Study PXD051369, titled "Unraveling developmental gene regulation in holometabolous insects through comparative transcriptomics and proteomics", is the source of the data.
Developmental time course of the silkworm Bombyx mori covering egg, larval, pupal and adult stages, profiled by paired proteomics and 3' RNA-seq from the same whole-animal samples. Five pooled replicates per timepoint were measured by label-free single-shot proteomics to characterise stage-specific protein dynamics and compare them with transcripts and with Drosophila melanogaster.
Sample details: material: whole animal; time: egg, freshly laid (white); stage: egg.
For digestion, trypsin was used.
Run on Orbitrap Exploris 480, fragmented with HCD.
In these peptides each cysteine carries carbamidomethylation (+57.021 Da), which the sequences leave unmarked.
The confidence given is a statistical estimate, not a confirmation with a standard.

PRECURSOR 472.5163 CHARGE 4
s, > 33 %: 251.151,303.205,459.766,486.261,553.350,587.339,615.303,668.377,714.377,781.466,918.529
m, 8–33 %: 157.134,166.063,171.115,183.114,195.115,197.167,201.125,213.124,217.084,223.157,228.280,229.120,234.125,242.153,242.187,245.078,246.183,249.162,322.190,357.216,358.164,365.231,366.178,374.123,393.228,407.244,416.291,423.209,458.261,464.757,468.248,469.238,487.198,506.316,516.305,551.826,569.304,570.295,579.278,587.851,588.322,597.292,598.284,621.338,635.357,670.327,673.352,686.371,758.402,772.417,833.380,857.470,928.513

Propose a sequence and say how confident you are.
1) KLDEEVAALHLDHLGVK | very strong, 99%

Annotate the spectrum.
internal-VA 171.115
internal-LD-CO 201.125
internal-DE-CO 217.084
internal-LH-CO 223.157
internal-LD 229.120
internal-VAA 242.153
b2+ 242.187
internal-DE 245.078
y2+ 246.183
internal-LH 251.151
y3+ 303.205
internal-ALH 322.190
b3+ 357.216
internal-LDE 358.164
internal-HLD 366.178
internal-DEE 374.123
internal-AALH 393.228
internal-HLGV 407.244
y4+ 416.291
y8++ 459.766
b4-H2O+ 468.248
b4-NH3+ 469.238
b4+ 486.261
y9++ 516.305
y10++ 551.826
y5+ 553.350
y11++ 587.339
b5-H2O+ 597.292
b5-NH3+ 598.284
b5+ 615.303
y6+ 668.377
b6+ 714.377
y7+ 781.466
y8+ 918.529

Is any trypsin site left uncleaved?
Uncut after K1; total 1.

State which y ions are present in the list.
y2, y3, y4, y5, y6, y7, y8, y9, y10 and y11.

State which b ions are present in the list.
b2, b3, b4, b5 and b6.

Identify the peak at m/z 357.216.
The m/z 357.216 peak is b3+, meaning the first 3 residues (KLD), charge 1+.